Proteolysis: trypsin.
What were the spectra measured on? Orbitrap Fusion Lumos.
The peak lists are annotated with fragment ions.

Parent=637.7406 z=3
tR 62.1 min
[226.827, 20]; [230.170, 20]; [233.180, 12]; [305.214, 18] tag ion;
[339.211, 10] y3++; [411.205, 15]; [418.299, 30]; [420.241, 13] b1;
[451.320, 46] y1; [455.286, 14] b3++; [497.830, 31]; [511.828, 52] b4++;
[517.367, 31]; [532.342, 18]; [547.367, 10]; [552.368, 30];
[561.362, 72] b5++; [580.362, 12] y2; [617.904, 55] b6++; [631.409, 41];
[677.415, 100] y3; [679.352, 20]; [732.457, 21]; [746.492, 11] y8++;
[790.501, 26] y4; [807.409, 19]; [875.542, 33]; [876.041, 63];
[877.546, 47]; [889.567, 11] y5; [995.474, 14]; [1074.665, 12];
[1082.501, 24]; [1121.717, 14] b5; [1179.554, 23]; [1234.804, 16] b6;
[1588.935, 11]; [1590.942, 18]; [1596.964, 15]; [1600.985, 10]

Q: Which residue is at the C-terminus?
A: Lysine (K).

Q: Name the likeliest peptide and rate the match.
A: [+304.2071]-DK[+304.2071]GIVLPEK[+304.2071] [firm]